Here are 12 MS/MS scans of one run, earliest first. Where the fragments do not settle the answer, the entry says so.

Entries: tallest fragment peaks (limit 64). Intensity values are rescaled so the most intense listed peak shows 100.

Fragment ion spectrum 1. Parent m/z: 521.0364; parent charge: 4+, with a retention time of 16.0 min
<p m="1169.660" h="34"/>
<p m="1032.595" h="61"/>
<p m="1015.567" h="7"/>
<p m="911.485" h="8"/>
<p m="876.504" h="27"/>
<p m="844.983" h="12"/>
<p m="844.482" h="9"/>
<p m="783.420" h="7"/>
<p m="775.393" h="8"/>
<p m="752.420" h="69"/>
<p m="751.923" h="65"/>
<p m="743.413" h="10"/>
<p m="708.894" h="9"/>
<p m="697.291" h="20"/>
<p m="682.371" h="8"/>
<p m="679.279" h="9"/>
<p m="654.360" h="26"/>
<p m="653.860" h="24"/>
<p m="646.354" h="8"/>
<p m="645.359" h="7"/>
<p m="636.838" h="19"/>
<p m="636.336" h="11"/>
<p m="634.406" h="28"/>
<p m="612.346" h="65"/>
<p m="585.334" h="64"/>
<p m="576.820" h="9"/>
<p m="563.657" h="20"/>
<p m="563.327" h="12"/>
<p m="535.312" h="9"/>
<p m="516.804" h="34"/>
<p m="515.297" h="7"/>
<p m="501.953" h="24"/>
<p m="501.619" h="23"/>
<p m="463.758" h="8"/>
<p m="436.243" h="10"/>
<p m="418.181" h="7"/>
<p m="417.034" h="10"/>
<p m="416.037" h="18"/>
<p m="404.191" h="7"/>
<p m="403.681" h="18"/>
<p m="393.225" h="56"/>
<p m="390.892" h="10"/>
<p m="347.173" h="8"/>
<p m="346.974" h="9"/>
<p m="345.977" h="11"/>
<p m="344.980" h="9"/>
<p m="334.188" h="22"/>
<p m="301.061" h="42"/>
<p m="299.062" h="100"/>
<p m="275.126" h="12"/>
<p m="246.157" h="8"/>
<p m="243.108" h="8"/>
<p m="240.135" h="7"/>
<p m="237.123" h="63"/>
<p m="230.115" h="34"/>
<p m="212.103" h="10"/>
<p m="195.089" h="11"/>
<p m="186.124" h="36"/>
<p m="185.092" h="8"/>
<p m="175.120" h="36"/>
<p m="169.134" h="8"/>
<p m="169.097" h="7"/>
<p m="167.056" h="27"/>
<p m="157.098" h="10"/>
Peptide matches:
* GATYGKPVHHGVNQIKFAR selected as M+1 | 99%
Mods: none | Cleavages seen: 11 of 18 | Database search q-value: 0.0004 | Protein: Ribosomal protein L15 (RL15, B5DGV3) | Measured neutral mass: 2080.116 Da (M+1 peak) | Order taken from the database: G1-T3, G5-K6, P7-V8, G11-V12, N13-Q14, I15-K16
Ions assigned: internal GV = 157.098; y1 = 175.120; internal GK = 186.124; internal HG = 195.089; b3-H2O = 212.103; b3 = 230.115; internal NQ = 243.108; y2 = 246.157; internal HH = 275.126; internal PVH = 334.188; y3 = 393.225; y11 3+ = 436.243; y13 3+ = 501.619; y13 3+ isotope = 501.953; y9 2+ = 516.804; y15 3+ = 563.327; y15 3+ isotope = 563.657; y10-NH3 2+ = 576.820; y10 2+ = 585.334; y5 = 634.406; y11 2+ = 653.860; y11 2+ isotope = 654.360; y13-NH3 2+ = 743.413; y13 2+ = 751.923; y13 2+ isotope = 752.420; y15 2+ = 844.482; y15 2+ isotope = 844.983; y7 = 876.504; b9 = 911.485; y9-NH3 = 1015.567; y9 = 1032.595; y10 = 1169.660

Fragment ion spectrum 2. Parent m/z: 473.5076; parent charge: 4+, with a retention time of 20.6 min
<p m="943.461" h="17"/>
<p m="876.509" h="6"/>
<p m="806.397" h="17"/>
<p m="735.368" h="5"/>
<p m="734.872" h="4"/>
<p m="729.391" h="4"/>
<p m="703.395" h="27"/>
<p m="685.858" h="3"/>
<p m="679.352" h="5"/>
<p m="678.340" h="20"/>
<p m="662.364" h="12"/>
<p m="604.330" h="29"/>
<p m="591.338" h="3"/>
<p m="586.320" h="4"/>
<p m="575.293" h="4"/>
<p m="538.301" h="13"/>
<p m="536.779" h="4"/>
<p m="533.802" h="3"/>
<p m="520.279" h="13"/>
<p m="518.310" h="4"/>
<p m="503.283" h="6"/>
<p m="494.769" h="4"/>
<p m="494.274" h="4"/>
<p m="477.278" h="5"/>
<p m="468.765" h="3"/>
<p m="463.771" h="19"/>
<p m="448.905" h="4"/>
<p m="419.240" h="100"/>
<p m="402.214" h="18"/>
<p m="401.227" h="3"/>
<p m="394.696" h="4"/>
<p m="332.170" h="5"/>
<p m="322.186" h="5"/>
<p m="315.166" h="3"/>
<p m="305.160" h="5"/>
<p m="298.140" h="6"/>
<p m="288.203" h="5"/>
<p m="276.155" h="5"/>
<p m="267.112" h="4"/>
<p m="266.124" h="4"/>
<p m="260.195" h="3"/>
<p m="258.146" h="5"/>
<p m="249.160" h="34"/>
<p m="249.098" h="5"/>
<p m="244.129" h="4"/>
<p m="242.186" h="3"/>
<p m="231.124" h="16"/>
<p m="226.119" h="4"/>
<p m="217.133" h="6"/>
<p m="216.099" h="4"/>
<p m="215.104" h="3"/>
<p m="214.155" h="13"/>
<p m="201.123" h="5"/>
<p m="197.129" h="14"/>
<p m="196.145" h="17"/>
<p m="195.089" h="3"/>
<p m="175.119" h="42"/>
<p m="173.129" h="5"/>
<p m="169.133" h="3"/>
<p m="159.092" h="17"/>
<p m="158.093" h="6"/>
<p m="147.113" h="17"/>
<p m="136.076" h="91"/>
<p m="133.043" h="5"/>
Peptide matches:
* YLKDVTVKHQC[Carbamidomethyl]VPFR selected as M+1 | 99%
Mods: carbamidomethylation on C11 | Cleavages seen: 8 of 14 | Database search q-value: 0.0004 | Measured neutral mass: 1890.001 Da (M+1 peak) | Order taken from the database: Y1-D4, V5-K8
Ions assigned: imm. C(cam) = 133.043; imm. Y = 136.076; y1-NH3 = 158.093; internal VP-CO = 169.133; internal VT-CO = 173.129; y1 = 175.119; internal VP = 197.129; internal VT = 201.123; internal DV = 215.104; internal LK = 242.186; internal KD = 244.129; a2 = 249.160; internal HQ = 266.124; y2-NH3 = 305.160; y2 = 322.186; b7-H2O 2+ = 401.227; y3-NH3 = 402.214; y3 = 419.240; y4 = 518.310; b4 = 520.279; b9-H2O 2+ = 533.802; y5 = 678.340; y12-NH3 2+ = 734.872; y12-NH3 2+ isotope = 735.368; y6 = 806.397; y7 = 943.461

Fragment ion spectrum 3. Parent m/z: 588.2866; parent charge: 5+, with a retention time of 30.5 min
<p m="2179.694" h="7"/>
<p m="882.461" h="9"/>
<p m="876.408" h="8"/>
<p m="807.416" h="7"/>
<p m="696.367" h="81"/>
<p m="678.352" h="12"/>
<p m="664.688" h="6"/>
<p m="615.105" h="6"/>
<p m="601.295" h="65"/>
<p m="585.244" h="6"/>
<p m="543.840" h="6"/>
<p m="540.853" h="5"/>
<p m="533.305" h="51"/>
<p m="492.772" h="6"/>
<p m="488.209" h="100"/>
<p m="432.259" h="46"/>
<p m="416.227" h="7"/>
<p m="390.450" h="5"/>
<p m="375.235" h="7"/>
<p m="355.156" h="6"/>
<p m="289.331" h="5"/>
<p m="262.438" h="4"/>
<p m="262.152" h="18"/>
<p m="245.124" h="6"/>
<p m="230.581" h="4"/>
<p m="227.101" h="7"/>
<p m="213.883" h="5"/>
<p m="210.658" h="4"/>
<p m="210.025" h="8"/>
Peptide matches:
* SREDLPTADSDHFKTPEQSVYTGLSR selected as M+1 | 90%
Mods: none | Cleavages seen: 8 of 25 | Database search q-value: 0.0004 | Measured neutral mass: 2936.397 Da (M+1 peak) | Order taken from the database: S1-D4, P6-Q18, S19-V20, S25-R26
Ions assigned: internal PE = 227.101; y2-NH3 = 245.124; y2 = 262.152; y3 = 375.235; y4 = 432.259; b4 = 488.209; y5 = 533.305; b5 = 601.295; y6-H2O = 678.352; y6 = 696.367; y8 = 882.461

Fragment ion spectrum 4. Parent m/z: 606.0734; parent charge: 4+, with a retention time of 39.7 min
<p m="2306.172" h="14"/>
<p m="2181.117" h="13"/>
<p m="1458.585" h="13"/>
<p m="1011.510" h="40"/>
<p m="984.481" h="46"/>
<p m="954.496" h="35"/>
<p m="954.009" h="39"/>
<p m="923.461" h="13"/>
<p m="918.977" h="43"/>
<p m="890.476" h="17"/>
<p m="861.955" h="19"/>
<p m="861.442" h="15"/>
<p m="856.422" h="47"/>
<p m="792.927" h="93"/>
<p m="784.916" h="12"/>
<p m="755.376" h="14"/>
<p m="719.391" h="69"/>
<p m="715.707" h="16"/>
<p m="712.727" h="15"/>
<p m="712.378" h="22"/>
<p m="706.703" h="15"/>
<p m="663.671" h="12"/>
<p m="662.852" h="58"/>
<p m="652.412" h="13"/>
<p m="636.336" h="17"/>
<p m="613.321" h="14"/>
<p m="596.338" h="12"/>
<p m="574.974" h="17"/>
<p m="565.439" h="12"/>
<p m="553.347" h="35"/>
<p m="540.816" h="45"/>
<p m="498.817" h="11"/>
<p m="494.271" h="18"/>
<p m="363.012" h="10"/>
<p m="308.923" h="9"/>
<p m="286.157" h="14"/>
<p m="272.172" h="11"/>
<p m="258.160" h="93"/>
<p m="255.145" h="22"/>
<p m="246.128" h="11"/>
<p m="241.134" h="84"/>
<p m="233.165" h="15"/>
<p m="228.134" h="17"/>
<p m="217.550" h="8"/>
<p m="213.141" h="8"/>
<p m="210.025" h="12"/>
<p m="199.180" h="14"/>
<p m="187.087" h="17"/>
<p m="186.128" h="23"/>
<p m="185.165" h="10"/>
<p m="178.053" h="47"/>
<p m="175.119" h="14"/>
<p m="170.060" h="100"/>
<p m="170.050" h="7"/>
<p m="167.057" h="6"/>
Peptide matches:
* WVLNAGGHFIDENGTRVPAIPR selected as M+2 | 95%
Mods: none | Cleavages seen: 11 of 21 | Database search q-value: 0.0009 | Protein: UDP-N-acetylhexosamine pyrophosphorylase isoform X1 (LOC106584139, A0A1S3PA89) | Measured neutral mass: 2420.264 Da (M+2 peak) | Order taken from the database: W1-V2, L3-N4, A5-G7, D11-E12, N13-R16, P18-I20
Ions assigned: y1 = 175.119; y2-NH3 = 255.145; a2 = 258.160; y2 = 272.172; b2 = 286.157; y10 2+ = 540.816; y5 = 553.347; y11-H2O 2+ = 596.338; y18 3+ = 636.336; y6 = 652.412; y12 2+ = 662.852; y13 2+ = 719.391; y14 2+ = 792.927; y15 2+ = 861.442; y18 2+ = 954.009

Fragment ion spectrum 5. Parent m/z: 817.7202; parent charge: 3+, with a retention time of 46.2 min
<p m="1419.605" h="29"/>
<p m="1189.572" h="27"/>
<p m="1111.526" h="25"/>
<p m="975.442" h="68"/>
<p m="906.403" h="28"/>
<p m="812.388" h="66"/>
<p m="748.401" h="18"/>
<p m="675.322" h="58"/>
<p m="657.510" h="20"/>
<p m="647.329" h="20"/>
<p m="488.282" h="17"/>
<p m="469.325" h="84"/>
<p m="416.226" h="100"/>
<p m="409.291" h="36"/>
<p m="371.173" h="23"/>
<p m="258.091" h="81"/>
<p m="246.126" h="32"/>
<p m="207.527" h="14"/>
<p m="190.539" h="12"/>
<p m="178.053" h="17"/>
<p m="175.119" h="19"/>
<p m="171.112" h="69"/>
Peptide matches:
* AVVPC[Carbamidomethyl]IYLDDDTIYHMQPSGR selected as M+1 | 90%
Mods: carbamidomethylation on C5 | Cleavages seen: 8 of 20 | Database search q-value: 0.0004 | Measured neutral mass: 2450.139 Da (M+1 peak) | Order taken from the database: A1-V2, V3-D9, T12-I13, M16-Q17, P18-G20
Ions assigned: b2 = 171.112; y1 = 175.119; internal PC[Carbamidomethyl] = 258.091; internal PC[Carbamidomethyl]I = 371.173; y4 = 416.226; y6 = 675.322; y7 = 812.388; y8 = 975.442; y10 = 1189.572; y12 = 1419.605

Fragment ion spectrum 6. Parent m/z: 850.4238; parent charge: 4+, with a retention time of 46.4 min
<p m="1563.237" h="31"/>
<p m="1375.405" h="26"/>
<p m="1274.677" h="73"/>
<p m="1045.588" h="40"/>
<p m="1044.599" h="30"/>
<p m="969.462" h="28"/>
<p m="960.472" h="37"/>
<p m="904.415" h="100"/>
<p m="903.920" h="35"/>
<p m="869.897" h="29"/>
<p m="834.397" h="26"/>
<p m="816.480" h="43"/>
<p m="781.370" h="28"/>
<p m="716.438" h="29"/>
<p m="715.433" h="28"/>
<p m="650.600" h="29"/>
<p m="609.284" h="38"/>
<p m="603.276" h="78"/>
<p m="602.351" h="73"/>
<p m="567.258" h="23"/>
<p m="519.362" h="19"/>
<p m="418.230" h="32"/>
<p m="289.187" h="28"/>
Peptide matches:
* SHGEGVTLGNHSPHGQAASLWTEDLTLALEAAK selected as M+1 | 85%
* SHGEGVTLGN[Deamidated]HSPHGQAASLWTEDLTLALEAAK | 5%
Mods: none | Cleavages seen: 10 of 32 | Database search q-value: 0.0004 | Protein: Aldehyde dehydrogenase family 16 member A1 (aldh16a1, A0A1S3R7N3) | Measured neutral mass: 3397.666 Da (M+1 peak) | Order taken from the database: S1-V6, T7-L8, G9-L20, T22-E23, D24-L25, A28-L29, A31-K33
Ions assigned (first sequence): y3 = 289.187; y4 = 418.230; b6 = 567.258; y6 = 602.351; y7 = 715.433; y7 isotope = 716.438; b8 = 781.370; y8 = 816.480; b19-H2O 2+ = 903.920; b19-NH3 2+ = 904.415; b20-H2O 2+ = 960.472; b20 2+ = 969.462; y10 = 1044.599; y12 = 1274.677

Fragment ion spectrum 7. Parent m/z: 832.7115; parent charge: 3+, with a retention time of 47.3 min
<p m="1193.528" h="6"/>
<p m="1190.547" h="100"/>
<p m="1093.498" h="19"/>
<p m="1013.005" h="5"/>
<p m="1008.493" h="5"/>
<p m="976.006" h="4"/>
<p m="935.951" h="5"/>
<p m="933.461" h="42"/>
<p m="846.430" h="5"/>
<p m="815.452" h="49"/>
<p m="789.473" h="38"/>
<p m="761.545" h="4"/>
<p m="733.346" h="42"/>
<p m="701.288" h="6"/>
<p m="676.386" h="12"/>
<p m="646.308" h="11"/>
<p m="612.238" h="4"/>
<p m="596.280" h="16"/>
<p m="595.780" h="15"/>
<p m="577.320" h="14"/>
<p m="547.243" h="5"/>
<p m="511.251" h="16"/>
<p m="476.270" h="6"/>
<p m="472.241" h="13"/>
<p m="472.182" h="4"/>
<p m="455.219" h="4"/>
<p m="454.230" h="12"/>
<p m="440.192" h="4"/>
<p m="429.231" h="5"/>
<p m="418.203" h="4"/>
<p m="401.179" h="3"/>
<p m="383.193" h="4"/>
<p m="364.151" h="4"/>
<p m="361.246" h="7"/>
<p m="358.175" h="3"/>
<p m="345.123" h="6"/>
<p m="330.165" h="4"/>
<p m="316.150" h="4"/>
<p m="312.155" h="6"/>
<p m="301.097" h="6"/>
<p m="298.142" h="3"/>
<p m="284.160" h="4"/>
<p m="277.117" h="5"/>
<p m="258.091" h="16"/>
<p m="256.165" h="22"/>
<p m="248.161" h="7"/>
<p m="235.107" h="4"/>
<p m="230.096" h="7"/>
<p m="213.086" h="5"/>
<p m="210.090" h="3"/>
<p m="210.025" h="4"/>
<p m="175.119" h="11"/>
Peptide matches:
* ASC[Carbamidomethyl]PDVAQSFEIPC[Carbamidomethyl]SLSVENER selected as M+1 | 90%
Mods: carbamidomethylation on C3 and carbamidomethylation on C14 | Cleavages seen: 10 of 21 | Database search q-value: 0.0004 | Measured neutral mass: 2495.113 Da (M+1 peak) | Order taken from the database: A1-A7, Q8-I12, N20-E21
Ions assigned: y1 = 175.119; internal PD = 213.086; internal C[Carbamidomethyl]P-CO = 230.096; internal SF = 235.107; internal C[Carbamidomethyl]P = 258.091; internal FE = 277.117; internal SVE-H2O = 298.142; b3-H2O = 301.097; internal PDV = 312.155; internal SVE = 316.150; internal SC[Carbamidomethyl]P = 345.123; y6-H2O 2+ = 358.175; internal SFE = 364.151; internal PDVA = 383.193; y3-NH3 = 401.179; y3 = 418.203; internal LSVE = 429.231; internal C[Carbamidomethyl]PDV = 472.182; internal PDVAQ = 511.251; y4 = 547.243; y10 2+ = 595.780; y10 2+ isotope = 596.280; b6-H2O = 612.238; y5 = 646.308; b7 = 701.288; y6 = 733.346; y7 = 846.430; y8 = 933.461; y9 = 1093.498; y10 = 1190.547

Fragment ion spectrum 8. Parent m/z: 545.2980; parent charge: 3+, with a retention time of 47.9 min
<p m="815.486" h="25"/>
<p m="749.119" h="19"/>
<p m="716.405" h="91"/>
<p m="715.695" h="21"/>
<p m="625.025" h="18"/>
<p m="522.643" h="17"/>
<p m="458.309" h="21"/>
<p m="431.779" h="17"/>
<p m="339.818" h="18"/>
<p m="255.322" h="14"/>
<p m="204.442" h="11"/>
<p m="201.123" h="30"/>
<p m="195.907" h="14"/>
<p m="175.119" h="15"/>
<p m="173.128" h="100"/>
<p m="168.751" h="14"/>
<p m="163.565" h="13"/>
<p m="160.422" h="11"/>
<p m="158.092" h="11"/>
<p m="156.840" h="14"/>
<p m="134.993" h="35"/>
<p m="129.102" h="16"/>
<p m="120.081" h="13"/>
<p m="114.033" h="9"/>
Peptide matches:
* SLAQSMVTVGNSLGIR selected as M+1 | 90%
Mods: none | Cleavages seen: 4 of 15 | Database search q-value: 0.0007 | Measured neutral mass: 1632.872 Da (M+1 peak) | Order taken from the database: S1-L2, A3-V9, G10-S12, L13-I15
Ions assigned: y1-NH3 = 158.092; a2 = 173.128; y1 = 175.119; b2 = 201.123; y4 = 458.309; y7 = 716.405

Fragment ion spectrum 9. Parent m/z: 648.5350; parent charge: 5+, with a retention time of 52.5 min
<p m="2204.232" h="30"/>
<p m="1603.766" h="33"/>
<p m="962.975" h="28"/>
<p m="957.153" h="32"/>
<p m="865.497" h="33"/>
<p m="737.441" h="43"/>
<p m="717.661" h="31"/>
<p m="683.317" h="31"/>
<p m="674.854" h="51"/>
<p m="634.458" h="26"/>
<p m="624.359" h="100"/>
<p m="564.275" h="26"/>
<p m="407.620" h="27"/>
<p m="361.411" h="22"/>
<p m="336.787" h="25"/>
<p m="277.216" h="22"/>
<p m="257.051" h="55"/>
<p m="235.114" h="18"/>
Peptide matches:
* ALWNGSEETRALATEIFSATSHQLHVNVR selected as M+1 | 55%
Measured neutral mass: 3237.639 Da (M+1 peak)
Ions assigned: y5 = 624.359; y12 2+ = 674.854; y6 = 737.441; y7 = 865.497

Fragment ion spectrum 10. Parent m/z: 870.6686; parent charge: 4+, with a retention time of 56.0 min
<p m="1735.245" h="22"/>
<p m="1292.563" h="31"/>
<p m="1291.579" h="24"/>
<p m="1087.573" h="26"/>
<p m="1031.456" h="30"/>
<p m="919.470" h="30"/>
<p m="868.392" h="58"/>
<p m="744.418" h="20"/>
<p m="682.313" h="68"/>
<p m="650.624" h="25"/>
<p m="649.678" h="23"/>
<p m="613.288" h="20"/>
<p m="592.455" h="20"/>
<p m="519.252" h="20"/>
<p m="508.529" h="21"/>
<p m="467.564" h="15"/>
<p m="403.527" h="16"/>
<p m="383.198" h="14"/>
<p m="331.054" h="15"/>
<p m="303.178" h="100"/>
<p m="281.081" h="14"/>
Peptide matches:
* IWDAEELLEGYKREGIDPAPYYWYTDQR selected as M+3 | 60%
Measured neutral mass: 3478.645 Da (M+3 peak)
Ions assigned: y2 = 303.178; y4 = 519.252; y5 = 682.313; y6 = 868.392; y7 = 1031.456; y9 = 1291.579

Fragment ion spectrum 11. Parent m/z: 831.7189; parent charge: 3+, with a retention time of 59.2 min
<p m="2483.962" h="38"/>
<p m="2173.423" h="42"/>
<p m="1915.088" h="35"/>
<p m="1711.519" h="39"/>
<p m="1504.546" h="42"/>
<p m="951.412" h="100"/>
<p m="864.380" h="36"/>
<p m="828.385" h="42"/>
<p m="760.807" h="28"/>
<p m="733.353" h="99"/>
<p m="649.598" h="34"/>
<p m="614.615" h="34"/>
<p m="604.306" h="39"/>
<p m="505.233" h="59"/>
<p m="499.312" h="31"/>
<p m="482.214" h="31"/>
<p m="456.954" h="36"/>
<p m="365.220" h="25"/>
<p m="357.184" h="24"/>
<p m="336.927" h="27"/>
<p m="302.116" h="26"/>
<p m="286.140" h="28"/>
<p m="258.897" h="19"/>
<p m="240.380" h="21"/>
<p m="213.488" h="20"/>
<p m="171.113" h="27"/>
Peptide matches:
* AVDWIFSHLDDLESMEVSEGGR selected as M+1 | 90%
Mods: none | Cleavages seen: 7 of 21 | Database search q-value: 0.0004 | Measured neutral mass: 2492.135 Da (M+1 peak) | Order taken from the database: A1-V2, W4-E13, S18-R22
Ions assigned: b2 = 171.113; b3 = 286.140; internal DW = 302.116; y5 = 505.233; y6 = 604.306; y7 = 733.353; y15-H2O 2+ = 828.385; y8 = 864.380; y9 = 951.412

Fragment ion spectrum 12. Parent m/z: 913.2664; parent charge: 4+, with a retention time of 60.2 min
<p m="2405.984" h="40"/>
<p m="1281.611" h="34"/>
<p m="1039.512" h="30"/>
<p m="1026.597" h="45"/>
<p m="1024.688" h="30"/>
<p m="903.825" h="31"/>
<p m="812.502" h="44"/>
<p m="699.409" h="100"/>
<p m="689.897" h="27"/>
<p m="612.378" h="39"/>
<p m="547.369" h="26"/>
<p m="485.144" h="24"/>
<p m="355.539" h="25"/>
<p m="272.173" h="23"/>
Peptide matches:
* SLGVEKDLALPAIAVIGDQSSGKSSVLEALSGVALPR selected as M+2 | 60%
Measured neutral mass: 3649.036 Da (M+2 peak)
Ions assigned: y2 = 272.173; y6 = 612.378; b14 2+ = 689.897; y7 = 699.409; y8 = 812.502; b10 = 1026.597

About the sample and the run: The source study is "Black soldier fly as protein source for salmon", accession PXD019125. Organism(s): Salmo salar. Skin mucus soluble protein (20 µg in PBS, pH 8 with ammonium bicarbonate) digested with trypsin overnight; nanoLC (Ultimate 3000) coupled to Q Exactive LC-MS/MS; MaxQuant label-free (MaxLFQ) quantification against salmon proteome. Recorded for this sample: material: skin mucus; time: 7 weeks of feeding. Digestion: trypsin. Mass spectrometer Q Exactive, fragmentation HCD.